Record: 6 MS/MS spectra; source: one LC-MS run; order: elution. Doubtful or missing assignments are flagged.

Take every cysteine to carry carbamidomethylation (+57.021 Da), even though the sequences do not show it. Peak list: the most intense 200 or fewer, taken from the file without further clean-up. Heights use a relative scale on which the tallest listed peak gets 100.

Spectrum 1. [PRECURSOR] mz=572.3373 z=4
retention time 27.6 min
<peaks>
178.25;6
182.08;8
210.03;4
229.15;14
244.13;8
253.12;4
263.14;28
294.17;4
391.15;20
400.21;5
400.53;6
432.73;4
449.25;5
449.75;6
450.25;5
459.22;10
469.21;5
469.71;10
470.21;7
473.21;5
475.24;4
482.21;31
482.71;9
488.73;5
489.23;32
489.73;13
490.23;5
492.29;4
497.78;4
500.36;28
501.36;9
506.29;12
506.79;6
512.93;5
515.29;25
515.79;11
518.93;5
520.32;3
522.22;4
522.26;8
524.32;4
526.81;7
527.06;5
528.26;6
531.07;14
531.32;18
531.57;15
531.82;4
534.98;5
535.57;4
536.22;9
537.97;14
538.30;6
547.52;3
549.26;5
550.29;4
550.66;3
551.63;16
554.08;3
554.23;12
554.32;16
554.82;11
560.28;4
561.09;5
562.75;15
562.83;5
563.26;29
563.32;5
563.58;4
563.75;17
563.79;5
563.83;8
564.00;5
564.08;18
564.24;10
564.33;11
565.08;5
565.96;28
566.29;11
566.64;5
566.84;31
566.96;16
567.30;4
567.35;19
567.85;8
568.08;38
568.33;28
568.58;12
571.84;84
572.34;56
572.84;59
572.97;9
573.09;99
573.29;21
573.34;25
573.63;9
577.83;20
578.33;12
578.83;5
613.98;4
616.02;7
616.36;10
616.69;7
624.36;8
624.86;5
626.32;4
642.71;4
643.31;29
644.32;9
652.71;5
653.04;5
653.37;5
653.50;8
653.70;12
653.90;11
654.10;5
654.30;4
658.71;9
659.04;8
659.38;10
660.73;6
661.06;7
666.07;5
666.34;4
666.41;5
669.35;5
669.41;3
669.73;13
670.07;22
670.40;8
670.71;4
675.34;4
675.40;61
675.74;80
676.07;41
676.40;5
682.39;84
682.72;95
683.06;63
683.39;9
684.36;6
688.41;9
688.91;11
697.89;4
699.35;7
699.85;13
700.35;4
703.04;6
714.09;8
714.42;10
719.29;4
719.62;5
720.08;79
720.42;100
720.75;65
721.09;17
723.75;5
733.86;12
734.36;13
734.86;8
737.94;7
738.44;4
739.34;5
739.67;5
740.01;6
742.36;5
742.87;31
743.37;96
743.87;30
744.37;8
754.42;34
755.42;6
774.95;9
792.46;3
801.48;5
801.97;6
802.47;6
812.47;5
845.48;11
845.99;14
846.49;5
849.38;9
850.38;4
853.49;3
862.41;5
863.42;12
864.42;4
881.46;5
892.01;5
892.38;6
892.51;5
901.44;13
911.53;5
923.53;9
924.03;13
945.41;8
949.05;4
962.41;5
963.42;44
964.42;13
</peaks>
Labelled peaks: y2 +PF at 263.14, y10(2+) at 566.84, y11(2+) +D at 624.36, y12(2+) +K at 688.41, y13(2+) +V at 737.94, y13(3+) at 492.29, y15(2+) +GA at 801.97, y15(3+) at 534.98, y16(2+) +S at 845.48, y16(3+) at 564.00, y18(2+) +GV at 923.53, y18(3+) at 616.02, y19(3+) +Q at 658.71, y20(3+) +A at 682.39, y21(3+) +I at 720.08, b10 at 911.53, b11(2+) +K at 520.32, b12(2+) +D at 577.83, b20(3+) at 675.40, precursor-NH3(4+) at 568.08, precursor(4+) at 572.34, int. GVS at 244.13, y10(2+) iso1 at 567.35, y10(2+) iso2 at 567.85, precursor-NH3(4+) iso1 at 568.33, precursor-NH3(4+) iso2 at 568.58, b12(2+) iso1 at 578.33, b12(2+) iso2 at 578.83, y18(3+) iso1 at 616.36, y18(3+) iso2 at 616.69, y11(2+) iso1 at 624.86, y19(3+) iso1 at 659.04, y19(3+) iso2 at 659.38, b20(3+) iso1 at 675.74, b20(3+) iso2 at 676.07, y20(3+) iso1 at 682.72, y20(3+) iso2 at 683.06, y20(3+) iso3 at 683.39, y12(2+) iso1 at 688.91, y21(3+) iso1 at 720.42, y21(3+) iso2 at 720.75, y21(3+) iso3 at 721.09, y13(2+) iso1 at 738.44, y15(2+) iso1 at 802.47, y16(2+) iso1 at 845.99, y16(2+) iso2 at 846.49, y18(2+) iso1 at 924.03
Interpretation: KIAQGVSGAVKDKGSIRKTVPF (almost certain)
Elemental formula: C102H176N30O29
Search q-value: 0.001
From protein: Inosine-5'-monophosphate dehydrogenase (CHLRE_14g614300v5, A8JAP7)
Neutral mass: 2285.320 Da

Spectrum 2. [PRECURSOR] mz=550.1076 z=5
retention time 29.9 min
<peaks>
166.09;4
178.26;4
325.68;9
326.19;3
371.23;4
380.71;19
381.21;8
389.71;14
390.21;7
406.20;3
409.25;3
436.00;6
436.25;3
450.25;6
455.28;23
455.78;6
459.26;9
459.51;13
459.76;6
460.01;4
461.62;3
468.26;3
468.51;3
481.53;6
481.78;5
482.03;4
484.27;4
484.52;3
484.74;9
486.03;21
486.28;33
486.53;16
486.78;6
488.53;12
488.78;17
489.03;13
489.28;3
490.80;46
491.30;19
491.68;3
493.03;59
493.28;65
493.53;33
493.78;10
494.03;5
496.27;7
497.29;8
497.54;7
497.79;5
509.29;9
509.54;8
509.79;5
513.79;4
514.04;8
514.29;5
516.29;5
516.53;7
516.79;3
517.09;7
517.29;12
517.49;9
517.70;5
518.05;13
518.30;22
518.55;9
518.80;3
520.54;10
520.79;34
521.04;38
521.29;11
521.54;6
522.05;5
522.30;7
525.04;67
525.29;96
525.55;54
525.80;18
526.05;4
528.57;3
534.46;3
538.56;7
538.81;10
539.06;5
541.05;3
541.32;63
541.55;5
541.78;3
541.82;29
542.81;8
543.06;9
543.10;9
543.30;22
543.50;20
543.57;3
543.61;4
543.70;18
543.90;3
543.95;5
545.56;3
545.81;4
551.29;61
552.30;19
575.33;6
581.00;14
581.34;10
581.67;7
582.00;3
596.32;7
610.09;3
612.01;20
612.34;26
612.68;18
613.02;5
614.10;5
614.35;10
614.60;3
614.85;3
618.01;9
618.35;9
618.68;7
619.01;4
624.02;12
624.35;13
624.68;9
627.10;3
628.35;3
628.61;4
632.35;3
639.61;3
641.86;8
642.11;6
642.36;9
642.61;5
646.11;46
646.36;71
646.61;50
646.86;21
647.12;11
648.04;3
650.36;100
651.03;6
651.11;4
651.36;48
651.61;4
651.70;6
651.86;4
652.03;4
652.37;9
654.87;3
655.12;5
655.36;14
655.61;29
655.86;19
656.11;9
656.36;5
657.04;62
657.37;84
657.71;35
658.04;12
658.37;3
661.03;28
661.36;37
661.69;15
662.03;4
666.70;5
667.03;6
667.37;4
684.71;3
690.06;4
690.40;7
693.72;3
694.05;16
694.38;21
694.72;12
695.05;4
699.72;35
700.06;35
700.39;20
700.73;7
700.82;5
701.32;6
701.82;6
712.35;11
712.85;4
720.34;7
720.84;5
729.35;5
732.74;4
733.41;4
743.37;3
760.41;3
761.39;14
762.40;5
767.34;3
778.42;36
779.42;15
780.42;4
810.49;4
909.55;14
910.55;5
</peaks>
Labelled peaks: y1 +F at 166.09, y4 +RGA at 450.25, y6 +VT at 650.36, y6(2+) at 325.68, y7 +Q at 778.42, y7(2+) at 389.71, b6 at 690.40, b12(3+) at 461.62, b15(3+) +KDD at 581.00, b16(3+) +E at 624.02, b17(3+) +V at 657.04, b18(3+) +Q at 699.72, b19(3+) +V at 732.74, y6-H2O at 632.35, y7-H2O at 760.41, y7-NH3 at 761.39, y7-H2O(2+) at 380.71, y6(2+) iso1 at 326.19, y7-H2O(2+) iso1 at 381.21, y7(2+) iso1 at 390.21, b15(3+) iso1 at 581.34, b15(3+) iso2 at 581.67, b15(3+) iso3 at 582.00, b16(3+) iso1 at 624.35, b16(3+) iso2 at 624.68, y6 iso1 at 651.36, b17(3+) iso1 at 657.37, b17(3+) iso2 at 657.71, b17(3+) iso3 at 658.04, b18(3+) iso1 at 700.06, b18(3+) iso2 at 700.39, b18(3+) iso3 at 700.73, y7-NH3 iso1 at 762.40, y7 iso1 at 779.42, y7 iso2 at 780.42
Interpretation: KNKYGVRAVPIRKDDEVQVTRGAF (highly likely)
Elemental formula: C121H200N38O35
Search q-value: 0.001
From protein: Uncharacterized protein (CHLRE_01g040000v5, A8HMG7)
Neutral mass: 2745.502 Da

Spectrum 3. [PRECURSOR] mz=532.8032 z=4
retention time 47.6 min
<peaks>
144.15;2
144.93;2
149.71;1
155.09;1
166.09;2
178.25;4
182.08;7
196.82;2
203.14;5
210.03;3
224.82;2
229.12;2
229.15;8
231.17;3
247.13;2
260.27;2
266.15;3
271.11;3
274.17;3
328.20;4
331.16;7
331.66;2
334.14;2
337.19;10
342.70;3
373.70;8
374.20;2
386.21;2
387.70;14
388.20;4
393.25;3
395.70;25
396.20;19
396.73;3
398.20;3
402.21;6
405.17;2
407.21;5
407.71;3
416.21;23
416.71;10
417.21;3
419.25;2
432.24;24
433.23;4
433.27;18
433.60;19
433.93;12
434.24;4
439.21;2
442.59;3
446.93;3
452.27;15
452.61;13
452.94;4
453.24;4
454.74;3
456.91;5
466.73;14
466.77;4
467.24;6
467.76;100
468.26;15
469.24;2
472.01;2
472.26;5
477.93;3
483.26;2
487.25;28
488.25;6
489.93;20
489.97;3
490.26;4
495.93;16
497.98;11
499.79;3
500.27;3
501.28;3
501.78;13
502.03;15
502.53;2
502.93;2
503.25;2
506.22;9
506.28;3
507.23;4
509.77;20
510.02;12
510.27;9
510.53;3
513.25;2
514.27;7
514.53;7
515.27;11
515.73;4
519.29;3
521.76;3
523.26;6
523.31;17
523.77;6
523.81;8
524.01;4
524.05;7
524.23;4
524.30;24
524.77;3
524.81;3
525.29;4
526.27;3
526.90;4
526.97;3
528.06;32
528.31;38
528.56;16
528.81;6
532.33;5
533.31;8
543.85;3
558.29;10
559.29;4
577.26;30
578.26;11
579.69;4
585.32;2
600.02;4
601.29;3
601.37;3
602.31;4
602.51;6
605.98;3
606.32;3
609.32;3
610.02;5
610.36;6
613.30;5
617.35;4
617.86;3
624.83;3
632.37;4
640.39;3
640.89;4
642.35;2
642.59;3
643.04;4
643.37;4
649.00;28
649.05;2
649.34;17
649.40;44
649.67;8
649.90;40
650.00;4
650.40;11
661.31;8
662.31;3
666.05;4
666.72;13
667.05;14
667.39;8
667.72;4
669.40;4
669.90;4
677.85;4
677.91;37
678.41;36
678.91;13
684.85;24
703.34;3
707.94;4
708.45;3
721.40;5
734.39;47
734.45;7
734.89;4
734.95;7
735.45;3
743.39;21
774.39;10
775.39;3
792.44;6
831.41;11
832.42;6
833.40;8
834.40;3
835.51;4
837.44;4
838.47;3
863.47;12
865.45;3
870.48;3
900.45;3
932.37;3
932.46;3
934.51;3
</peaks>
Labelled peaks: y2 +VL at 231.17, y11(2+) at 543.85, y13(2+) +PN at 649.40, y13(3+) at 433.27, y14(2+) +G at 677.91, y14(3+) at 452.27, y15(2+) +I at 734.45, y15(3+) at 489.97, y18(3+) +VAC at 600.02, b5 at 501.28, b6 +C at 661.31, b6(2+) at 331.16, b7 +I at 774.39, b7(2+) at 387.70, b8 +G at 831.41, b8(2+) at 416.21, b10(2+) +PN at 521.76, b16(3+) at 515.27, y13-H2O(2+) at 640.39, y13-NH3(2+) at 640.89, y14-NH3(2+) at 669.40, b8-H2O(2+) at 407.21, b10-NH3(2+) at 513.25, precursor-H2O(4+) at 528.31, int. GKST at 374.20, b6(2+) iso1 at 331.66, b7(2+) iso1 at 388.20, b8-H2O(2+) iso1 at 407.71, b8(2+) iso1 at 416.71, b8(2+) iso2 at 417.21, y13(3+) iso1 at 433.60, y13(3+) iso2 at 433.93, y14(3+) iso1 at 452.61, y14(3+) iso2 at 452.94, precursor-H2O(4+) iso1 at 528.56, precursor-H2O(4+) iso2 at 528.81, y13(2+) iso1 at 649.90, y13(2+) iso2 at 650.40, b6 iso1 at 662.31, y14-NH3(2+) iso1 at 669.90, y14(2+) iso1 at 678.41, y14(2+) iso2 at 678.91, y15(2+) iso1 at 734.95, b7 iso1 at 775.39
Interpretation: SSRVACIGPNGAGKSTLIKVL (highly likely)
Elemental formula: C91H162N28O28S
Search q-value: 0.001
From protein: Elongation factor 3 (CHLRE_04g222700v5, A8ISZ1)
Neutral mass: 2127.184 Da

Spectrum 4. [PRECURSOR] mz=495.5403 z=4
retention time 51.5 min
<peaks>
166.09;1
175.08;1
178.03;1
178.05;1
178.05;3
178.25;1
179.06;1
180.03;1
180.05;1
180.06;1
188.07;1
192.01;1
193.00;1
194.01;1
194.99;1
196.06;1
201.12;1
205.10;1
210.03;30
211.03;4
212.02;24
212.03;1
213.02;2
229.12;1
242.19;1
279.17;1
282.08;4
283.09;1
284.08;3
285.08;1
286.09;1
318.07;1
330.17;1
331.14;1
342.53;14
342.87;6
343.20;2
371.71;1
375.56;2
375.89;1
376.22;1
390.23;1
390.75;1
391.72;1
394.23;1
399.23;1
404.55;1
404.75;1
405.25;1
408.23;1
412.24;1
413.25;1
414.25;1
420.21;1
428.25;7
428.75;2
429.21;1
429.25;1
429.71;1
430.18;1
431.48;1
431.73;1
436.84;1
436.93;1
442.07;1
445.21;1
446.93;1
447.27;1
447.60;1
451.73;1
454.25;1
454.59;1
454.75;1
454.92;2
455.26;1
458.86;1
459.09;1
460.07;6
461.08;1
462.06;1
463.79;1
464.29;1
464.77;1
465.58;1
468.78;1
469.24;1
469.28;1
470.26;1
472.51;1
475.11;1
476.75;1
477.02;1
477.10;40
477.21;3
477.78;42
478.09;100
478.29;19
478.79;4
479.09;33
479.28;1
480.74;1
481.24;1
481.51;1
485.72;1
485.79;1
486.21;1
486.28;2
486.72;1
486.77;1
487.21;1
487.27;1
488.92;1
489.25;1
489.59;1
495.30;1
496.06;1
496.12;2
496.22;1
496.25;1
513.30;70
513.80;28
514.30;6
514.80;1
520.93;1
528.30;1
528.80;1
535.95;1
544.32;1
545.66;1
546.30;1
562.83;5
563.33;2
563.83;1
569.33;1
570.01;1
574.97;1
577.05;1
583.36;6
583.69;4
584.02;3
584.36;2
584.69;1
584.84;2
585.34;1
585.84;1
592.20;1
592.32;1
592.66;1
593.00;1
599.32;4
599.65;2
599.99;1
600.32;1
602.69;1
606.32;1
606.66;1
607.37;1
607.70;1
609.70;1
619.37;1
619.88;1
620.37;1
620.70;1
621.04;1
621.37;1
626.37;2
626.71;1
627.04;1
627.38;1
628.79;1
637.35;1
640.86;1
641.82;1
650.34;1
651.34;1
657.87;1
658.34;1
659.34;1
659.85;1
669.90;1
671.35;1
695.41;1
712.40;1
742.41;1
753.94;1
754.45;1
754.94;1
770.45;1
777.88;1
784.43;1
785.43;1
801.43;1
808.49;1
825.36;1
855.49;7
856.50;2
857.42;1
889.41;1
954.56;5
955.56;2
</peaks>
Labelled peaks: y7(2+) at 408.23, y8(2+) +I at 464.77, y9(2+) +P at 513.30, y9(3+) at 342.53, y10(2+) +V at 562.83, y10(3+) at 375.56, y11(2+) +L at 619.37, y11(3+) at 413.25, y12(3+) +A at 436.93, y13(2+) +D at 712.40, y17(3+) at 607.70, b8 at 742.41, b8(2+) at 371.71, b9 +L at 855.49, b9(2+) at 428.25, b10 +V at 954.56, b10(2+) at 477.78, y7-H2O(2+) at 399.23, b10-H2O(2+) at 468.78, y9(3+) iso1 at 342.87, y9(3+) iso2 at 343.20, y10(3+) iso1 at 375.89, y10(3+) iso2 at 376.22, b9(2+) iso1 at 428.75, b9(2+) iso2 at 429.25, b10-H2O(2+) iso1 at 469.28, b10(2+) iso1 at 478.29, b10(2+) iso2 at 478.79, y9(2+) iso1 at 513.80, y9(2+) iso2 at 514.30, y9(2+) iso3 at 514.80, y10(2+) iso1 at 563.33, y10(2+) iso2 at 563.83, y11(2+) iso1 at 619.88, b9 iso1 at 856.50, b10 iso1 at 955.56
Interpretation: TGVKAVDALVPIGRGQREL (about even)
Neutral mass: 1978.132 Da

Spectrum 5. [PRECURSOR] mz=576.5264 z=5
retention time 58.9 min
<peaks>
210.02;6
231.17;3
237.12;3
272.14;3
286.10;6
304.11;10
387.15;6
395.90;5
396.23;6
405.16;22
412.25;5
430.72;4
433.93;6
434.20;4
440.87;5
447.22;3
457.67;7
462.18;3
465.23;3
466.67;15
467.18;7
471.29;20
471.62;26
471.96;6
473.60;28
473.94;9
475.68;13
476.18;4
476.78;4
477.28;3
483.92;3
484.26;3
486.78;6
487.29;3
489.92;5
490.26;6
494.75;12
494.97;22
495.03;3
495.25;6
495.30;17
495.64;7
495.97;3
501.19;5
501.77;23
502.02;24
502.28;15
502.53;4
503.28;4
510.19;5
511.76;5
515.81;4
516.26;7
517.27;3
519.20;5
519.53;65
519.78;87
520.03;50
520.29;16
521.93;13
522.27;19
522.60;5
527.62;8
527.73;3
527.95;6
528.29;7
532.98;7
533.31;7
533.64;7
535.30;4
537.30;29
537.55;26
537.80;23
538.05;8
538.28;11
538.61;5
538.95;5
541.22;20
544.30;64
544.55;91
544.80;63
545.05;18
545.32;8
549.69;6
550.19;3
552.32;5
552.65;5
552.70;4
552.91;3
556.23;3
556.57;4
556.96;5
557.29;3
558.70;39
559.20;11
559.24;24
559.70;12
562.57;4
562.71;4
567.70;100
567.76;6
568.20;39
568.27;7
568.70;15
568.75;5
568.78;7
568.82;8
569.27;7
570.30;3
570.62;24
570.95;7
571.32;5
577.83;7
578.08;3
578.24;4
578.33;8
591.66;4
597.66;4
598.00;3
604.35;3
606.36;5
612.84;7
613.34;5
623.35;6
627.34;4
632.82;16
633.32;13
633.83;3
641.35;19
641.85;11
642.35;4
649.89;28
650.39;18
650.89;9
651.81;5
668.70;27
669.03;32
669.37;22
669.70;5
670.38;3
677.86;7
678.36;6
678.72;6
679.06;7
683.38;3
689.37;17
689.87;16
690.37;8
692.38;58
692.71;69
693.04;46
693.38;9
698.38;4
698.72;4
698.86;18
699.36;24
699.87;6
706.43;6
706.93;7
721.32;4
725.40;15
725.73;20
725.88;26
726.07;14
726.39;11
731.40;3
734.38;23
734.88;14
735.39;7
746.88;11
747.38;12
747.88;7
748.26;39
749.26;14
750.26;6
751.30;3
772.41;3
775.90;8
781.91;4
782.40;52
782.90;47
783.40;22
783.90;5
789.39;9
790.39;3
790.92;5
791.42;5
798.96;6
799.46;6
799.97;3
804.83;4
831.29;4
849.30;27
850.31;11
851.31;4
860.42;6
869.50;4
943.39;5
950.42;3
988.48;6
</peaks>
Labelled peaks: y12(2+) at 612.84, y13(2+) +G at 641.35, y14(2+) +D at 698.86, y15(2+) +A at 734.38, y15(3+) at 489.92, y16(2+) +I at 790.92, y16(3+) at 527.62, y18(3+) +PI at 597.66, b12(3+) at 395.90, b13(2+) +I at 649.89, b14(2+) +I at 706.43, b14(3+) at 471.29, b15(3+) +A at 494.97, b16(3+) +D at 533.31, b17(3+) +G at 552.32, b19(3+) +GV at 604.35, y16-H2O(2+) at 781.91, b7-NH3 at 731.40, b12(3+) iso1 at 396.23, b14(3+) iso1 at 471.62, b14(3+) iso2 at 471.96, y15(3+) iso1 at 490.26, b15(3+) iso1 at 495.30, b15(3+) iso2 at 495.64, b15(3+) iso3 at 495.97, y16(3+) iso1 at 527.95, b17(3+) iso1 at 552.65, y18(3+) iso1 at 598.00, y12(2+) iso1 at 613.34, y13(2+) iso1 at 641.85, y13(2+) iso2 at 642.35, b13(2+) iso1 at 650.39, b13(2+) iso2 at 650.89, y14(2+) iso1 at 699.36, y14(2+) iso2 at 699.87, b14(2+) iso1 at 706.93, y15(2+) iso1 at 734.88, y15(2+) iso2 at 735.39, y16(2+) iso1 at 791.42
Interpretation: HVARVANALGVPIIADGGVQNSGHITKAL (highly likely)
Elemental formula: C126H212N40O37
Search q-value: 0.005
From protein: Inosine-5'-monophosphate dehydrogenase (CHLRE_14g614300v5, A8JAP7)
Neutral mass: 2877.596 Da

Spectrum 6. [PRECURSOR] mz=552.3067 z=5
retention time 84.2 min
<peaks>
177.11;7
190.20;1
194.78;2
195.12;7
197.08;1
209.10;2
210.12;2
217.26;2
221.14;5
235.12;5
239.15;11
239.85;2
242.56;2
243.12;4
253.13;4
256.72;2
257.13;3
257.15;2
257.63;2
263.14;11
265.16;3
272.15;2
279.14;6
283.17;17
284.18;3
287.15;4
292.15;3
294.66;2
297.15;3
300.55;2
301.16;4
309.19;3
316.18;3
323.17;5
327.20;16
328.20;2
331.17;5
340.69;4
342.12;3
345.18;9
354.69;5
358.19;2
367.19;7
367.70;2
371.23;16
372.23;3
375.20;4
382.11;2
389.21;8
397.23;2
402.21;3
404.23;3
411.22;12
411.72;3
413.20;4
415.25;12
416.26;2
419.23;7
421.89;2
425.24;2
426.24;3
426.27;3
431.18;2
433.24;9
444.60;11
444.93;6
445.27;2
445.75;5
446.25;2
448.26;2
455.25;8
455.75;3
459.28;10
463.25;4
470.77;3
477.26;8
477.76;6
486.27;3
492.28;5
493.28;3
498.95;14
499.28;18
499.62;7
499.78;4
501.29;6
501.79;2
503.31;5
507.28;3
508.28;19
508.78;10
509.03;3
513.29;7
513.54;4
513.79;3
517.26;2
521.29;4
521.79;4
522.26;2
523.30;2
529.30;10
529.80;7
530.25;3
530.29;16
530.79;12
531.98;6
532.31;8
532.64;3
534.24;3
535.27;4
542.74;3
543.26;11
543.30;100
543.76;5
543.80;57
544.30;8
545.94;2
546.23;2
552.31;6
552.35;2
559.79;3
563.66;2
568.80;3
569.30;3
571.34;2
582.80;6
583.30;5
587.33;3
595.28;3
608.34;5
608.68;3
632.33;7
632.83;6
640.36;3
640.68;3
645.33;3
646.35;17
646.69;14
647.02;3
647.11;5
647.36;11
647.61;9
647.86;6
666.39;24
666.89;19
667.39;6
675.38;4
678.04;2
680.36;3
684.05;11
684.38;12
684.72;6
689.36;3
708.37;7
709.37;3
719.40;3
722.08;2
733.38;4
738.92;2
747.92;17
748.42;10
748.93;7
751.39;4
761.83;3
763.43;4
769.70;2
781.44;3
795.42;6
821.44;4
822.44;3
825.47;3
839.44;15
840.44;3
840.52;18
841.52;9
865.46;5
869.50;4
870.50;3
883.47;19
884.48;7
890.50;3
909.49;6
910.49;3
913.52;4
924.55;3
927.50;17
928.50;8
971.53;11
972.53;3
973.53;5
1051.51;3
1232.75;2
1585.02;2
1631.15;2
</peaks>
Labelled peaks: y11(2+) at 666.39, y11(3+) at 444.60, y12(2+) +Y at 747.92, y12(3+) at 498.95, y13(3+) +V at 531.98, y16(3+) +DDL at 646.35, y17(3+) +L at 684.05, b6 at 595.28, b7 +I at 708.37, b7(2+) at 354.69, b10 +LDD at 1051.51, b11(2+) +L at 582.80, b12(2+) +V at 632.33, y12-H2O(2+) at 738.92, y11(3+) iso1 at 444.93, y11(3+) iso2 at 445.27, y13(3+) iso1 at 532.31, y13(3+) iso2 at 532.64, b11(2+) iso1 at 583.30, b12(2+) iso1 at 632.83, y16(3+) iso1 at 646.69, y16(3+) iso2 at 647.02, y11(2+) iso1 at 666.89, y11(2+) iso2 at 667.39, y17(3+) iso1 at 684.38, y17(3+) iso2 at 684.72, b7 iso1 at 709.37, y12(2+) iso1 at 748.42, y12(2+) iso2 at 748.93
Interpretation: TAVHDAILDDLVYPTEIVGKRIRY (highly likely)
Elemental formula: C125H201N33O37
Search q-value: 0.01
From protein: 40S ribosomal protein S7 (CHLRE_12g498900v5, A8JGI9)
Neutral mass: 2756.497 Da

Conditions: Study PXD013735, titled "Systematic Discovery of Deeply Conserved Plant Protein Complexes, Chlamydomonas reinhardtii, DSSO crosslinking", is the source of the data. Sampled organism(s): Chlamydomonas reinhardtii. Conditions of this sample: run type: fraction series; strain: UTEX 90; material: whole-cell native extract; treatment: DSSO crosslinking (0.5 mM, 1 hour); extract: size exclusion chromatography fraction of native extract; fraction: SEC fraction 15. enzyme=chymotrypsin. The instrument was Orbitrap Fusion Lumos, and the fragmentation method was CID.